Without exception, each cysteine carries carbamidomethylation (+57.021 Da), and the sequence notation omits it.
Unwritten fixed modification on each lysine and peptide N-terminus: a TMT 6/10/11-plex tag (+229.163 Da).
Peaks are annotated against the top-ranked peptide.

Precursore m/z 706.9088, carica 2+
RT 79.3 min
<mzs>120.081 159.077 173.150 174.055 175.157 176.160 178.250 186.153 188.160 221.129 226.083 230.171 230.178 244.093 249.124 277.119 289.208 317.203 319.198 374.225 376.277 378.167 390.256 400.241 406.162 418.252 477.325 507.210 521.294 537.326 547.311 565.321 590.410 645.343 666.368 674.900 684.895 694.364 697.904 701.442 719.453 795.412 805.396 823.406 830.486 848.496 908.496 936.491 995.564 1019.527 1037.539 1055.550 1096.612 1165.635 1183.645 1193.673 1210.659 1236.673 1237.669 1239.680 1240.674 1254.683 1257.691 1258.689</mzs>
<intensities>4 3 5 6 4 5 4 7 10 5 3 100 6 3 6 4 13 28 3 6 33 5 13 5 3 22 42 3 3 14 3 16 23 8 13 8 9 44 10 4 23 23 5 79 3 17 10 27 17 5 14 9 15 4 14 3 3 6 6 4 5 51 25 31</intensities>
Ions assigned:
- 376.28: y_1
- 477.33: y_2
- 590.41: y_3
- 719.45: y_4
- 848.50: y_5
- 995.56: y_6
- 1096.61: y_7
- 317.20: b_1
- 418.25: b_2
- 565.32: b_3
- 694.36: b_4
- 823.41: b_5
- 936.49: b_6
- 1037.54: b_7
- 701.44: y_4-H2O
- 830.49: y_5-H2O
- 400.24: b_2-H2O
- 547.31: b_3-H2O
- 805.40: b_5-H2O
- 1019.53: b_7-H2O
- 289.21: a_1
- 390.26: a_2
- 537.33: a_3
- 666.37: a_4
- 795.41: a_5
- 908.50: a_6
- 697.90: parent-H2O++
- 221.13: internal-TF-CO
- 249.12: internal-TF
- 277.12: internal-FE
- 378.17: internal-TFE
- 406.16: internal-FEE
- 507.21: internal-TFEE
- 120.08: imm(F)
- 230.17: tag ion
Top candidate: STFEEITK, 0.99
PTMs: only the fixed ones | Formula: C58[13C]8H107N11[15N]2O20 | Calculated mass: 1411.7964 Da | Precursor mass error: +4.7 ppm | Intensity explained: 72% | Backbone bonds with an ion: 7 of 7 | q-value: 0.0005 | Measured neutral mass: 1411.803 Da | Order not fixed by the main ion series: none

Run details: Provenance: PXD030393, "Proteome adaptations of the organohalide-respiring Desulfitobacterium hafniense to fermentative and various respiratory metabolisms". Sample source (organism): Desulfitobacterium hafniense DCB-2. The sample: strain: DCB-2; material: cells; extract: OFF-Gel peptide fraction; fraction: 02. Digestion: trypsin. MS2 spectra: HCD, acquired on Orbitrap Fusion Lumos.